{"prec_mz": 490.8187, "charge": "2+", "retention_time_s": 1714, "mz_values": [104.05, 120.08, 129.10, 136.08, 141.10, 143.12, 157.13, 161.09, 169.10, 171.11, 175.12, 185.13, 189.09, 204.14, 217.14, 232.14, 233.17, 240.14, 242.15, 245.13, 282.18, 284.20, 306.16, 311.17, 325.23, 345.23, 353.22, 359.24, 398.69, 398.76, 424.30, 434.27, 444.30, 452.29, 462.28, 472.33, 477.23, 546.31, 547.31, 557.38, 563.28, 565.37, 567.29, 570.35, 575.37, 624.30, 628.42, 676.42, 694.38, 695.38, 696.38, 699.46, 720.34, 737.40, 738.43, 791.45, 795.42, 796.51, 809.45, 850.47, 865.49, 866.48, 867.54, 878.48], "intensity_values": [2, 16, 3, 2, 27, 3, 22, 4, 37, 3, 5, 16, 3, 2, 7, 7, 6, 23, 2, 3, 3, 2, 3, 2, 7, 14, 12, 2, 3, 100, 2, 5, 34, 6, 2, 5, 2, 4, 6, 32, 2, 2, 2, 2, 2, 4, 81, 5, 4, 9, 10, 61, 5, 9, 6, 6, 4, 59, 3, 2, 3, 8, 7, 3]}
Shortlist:
1. IAPAALVLGR: very strong
PTMs: none
Theoretical neutral mass: 979.6179 Da
Precursor mass error: +5.1 ppm
Intensity explained: 77%
Cleavages seen: 9 of 9
Protein: Uncharacterized protein (C3Y92_15200, A0A4P6HQD7)
Measured neutral mass: 979.623 Da
Order not fixed by the main ion series: none
Fragment assignments: y8++ at 398.76, y6 at 628.42, y7 at 699.46, y8 at 796.51, internal-AP at 169.10, y4 at 444.30, y5 at 557.38, internal-AP-CO at 141.10, internal-APA at 240.14, a2 at 157.13, b2 at 185.13, y3 at 345.23, b4 at 353.22, y9 at 867.54, a4 at 325.23, y2 at 232.14, internal-PAALV at 452.29, y9++ at 434.27, y1 at 175.12, internal-LG at 171.11, internal-LG-CO at 143.12, b3 at 282.18, internal-PAALVL at 565.37, internal-ALV at 284.20, internal-APAA at 311.17

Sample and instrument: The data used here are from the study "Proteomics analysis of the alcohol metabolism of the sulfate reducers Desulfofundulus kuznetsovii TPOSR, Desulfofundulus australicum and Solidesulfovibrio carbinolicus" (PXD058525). Digest: trypsin. Acquisition: HCD on Orbitrap Exploris 480.